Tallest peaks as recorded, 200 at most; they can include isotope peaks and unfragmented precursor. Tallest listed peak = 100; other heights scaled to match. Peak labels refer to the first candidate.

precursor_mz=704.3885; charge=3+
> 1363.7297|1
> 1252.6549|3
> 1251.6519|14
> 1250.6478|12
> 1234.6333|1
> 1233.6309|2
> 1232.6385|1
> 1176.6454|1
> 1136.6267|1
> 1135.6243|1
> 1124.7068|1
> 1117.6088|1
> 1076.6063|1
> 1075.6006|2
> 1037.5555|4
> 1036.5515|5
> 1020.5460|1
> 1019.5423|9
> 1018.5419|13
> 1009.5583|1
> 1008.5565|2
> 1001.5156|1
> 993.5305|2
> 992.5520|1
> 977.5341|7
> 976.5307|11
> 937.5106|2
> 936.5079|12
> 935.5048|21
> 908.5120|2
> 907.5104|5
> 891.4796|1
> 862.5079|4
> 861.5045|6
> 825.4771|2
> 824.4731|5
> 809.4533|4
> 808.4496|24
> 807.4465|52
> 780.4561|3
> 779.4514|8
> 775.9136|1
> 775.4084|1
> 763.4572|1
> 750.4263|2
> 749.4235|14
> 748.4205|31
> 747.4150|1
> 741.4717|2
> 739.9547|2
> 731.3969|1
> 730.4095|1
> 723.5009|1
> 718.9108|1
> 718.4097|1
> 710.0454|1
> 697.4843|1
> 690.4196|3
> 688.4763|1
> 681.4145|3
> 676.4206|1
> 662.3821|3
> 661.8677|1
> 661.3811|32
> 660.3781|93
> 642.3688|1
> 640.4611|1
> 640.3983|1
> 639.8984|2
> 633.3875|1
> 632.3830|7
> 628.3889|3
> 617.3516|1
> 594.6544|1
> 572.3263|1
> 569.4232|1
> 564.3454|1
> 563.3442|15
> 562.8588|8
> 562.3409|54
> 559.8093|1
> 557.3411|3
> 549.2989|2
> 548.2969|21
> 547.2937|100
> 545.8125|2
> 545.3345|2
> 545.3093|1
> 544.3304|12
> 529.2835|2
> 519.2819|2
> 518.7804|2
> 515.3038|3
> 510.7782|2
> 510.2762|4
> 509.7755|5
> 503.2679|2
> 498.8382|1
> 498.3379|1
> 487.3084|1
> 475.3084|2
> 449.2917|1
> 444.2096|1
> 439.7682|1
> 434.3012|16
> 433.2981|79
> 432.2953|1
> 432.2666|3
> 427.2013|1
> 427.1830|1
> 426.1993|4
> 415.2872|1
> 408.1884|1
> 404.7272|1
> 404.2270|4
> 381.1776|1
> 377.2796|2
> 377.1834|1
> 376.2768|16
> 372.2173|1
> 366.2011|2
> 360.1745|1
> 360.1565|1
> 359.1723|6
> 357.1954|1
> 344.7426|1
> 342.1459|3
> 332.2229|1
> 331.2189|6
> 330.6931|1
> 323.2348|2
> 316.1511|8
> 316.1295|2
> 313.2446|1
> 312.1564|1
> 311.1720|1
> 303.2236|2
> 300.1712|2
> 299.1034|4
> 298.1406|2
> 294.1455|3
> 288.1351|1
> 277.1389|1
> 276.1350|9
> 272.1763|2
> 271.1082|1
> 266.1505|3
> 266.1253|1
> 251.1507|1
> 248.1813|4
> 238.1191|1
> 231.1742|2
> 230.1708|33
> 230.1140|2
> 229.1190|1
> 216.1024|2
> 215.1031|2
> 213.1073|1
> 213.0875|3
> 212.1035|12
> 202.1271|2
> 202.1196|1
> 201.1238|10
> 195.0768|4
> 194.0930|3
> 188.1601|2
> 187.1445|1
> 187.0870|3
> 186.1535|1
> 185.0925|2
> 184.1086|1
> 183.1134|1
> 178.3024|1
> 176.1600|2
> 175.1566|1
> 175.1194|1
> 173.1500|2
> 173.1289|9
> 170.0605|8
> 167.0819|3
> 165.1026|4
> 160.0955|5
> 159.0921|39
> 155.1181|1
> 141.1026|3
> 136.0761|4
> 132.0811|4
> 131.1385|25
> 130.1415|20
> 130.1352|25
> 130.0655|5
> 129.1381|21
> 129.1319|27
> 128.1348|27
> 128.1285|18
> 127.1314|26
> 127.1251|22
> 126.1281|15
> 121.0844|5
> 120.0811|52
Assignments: 376.2768 (y1); 433.2981 (y2); 562.3409 (y3); 748.4205 (y4); 861.5045 (y5); 976.5307 (y6); 1075.6006 (y7); 1176.6454 (y8); 331.2189 (b1); 432.2666 (b2); 547.2937 (b3); 660.3781 (b4); 807.4465 (b5); 935.5048 (b6); 1036.5515 (b7); 1135.6243 (b8); 1250.6478 (b9); 1363.7297 (b10); 415.2872 (y2-18); 544.3304 (y3-18); 545.3093 (y3-17); 730.4095 (y4-18); 731.3969 (y4-17); 366.2011 (y4-17^2+); 529.2835 (b3-18); 642.3688 (b4-18); 1018.5419 (b7-18); 1117.6088 (b8-18); 1232.6385 (b9-18); 1233.6309 (b9-17); 303.2236 (a1); 632.3830 (a4); 779.4514 (a5); 907.5104 (a6); 1008.5565 (a7); 173.1289 (internal TV-28); 183.1134 (internal TV-18); 201.1238 (internal TV); 202.1196 (internal QT-28); 212.1035 (internal QT-18); 215.1031 (internal VD); 229.1190 (internal DI); 230.1140 (internal QT); 272.1763 (internal LW-28); 276.1350 (internal FQ); 288.1351 (internal WE-28); 298.1406 (internal TVD-18); 300.1712 (internal LW); 316.1295 (internal WE); 316.1511 (internal TVD); 359.1723 (internal FQT-18); 377.1834 (internal FQT); 444.2096 (internal QTVD); 120.0811 (immonium F); 159.0921 (immonium W); 230.1708 (cleaved tag); 126.1281 (reporter ion); 127.1251 (reporter ion); 127.1314 (reporter ion); 128.1285 (reporter ion); 128.1348 (reporter ion); 129.1319 (reporter ion); 129.1381 (reporter ion); 130.1352 (reporter ion); 130.1415 (reporter ion); 131.1385 (reporter ion); 121.0844 (immonium F isotope); 160.0955 (immonium W isotope); 202.1271 (internal TV isotope); 213.1073 (internal QT-18 isotope); 231.1742 (cleaved tag isotope); 277.1389 (internal FQ isotope); 332.2229 (b1 isotope); 360.1745 (internal FQT-18 isotope); 377.2796 (y1 isotope); 434.3012 (y2 isotope); 545.3345 (y3-18 isotope); 548.2969 (b3 isotope); 549.2989 (b3 2nd isotope); 563.3442 (y3 isotope); 564.3454 (y3 2nd isotope); 633.3875 (a4 isotope); 661.3811 (b4 isotope); 662.3821 (b4 2nd isotope); 749.4235 (y4 isotope); 750.4263 (y4 2nd isotope); 780.4561 (a5 isotope); 808.4496 (b5 isotope); 809.4533 (b5 2nd isotope); 862.5079 (y5 isotope); 908.5120 (a6 isotope); 936.5079 (b6 isotope); 937.5106 (b6 2nd isotope); 977.5341 (y6 isotope); 1009.5583 (a7 isotope); 1019.5423 (b7-18 isotope); 1020.5460 (b7-18 2nd isotope); 1037.5555 (b7 isotope); 1076.6063 (y7 isotope); 1136.6267 (b8 isotope); 1234.6333 (b9-17 isotope); 1251.6519 (b9 isotope); 1252.6549 (b9 2nd isotope)
Rank 1: [+229.1629]-TTDIFQTVDLWEGK[+229.1629]
Confidence: confident, 99%
Also possible: -
Modified residues: a TMT 6/10/11-plex tag on the N-terminus and a TMT 6/10/11-plex tag on K14
Molecular formula: C91[13C]8H153N19[15N]2O29
Theoretical neutral mass: 2110.1352 Da
Error: +4.0 ppm
Bond coverage: 13 of 13
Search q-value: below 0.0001
Stretches of unproven order: none

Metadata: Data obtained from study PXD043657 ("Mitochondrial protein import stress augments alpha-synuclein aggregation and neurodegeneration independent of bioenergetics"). The sample originates from Mus musculus. Experimental condition: material: spinal cord, Triton X-100 insoluble fraction; extract: 0.5% Triton X-100 insoluble fraction. For digestion, trypsin was used. The instrument in this experiment was Orbitrap Fusion Lumos.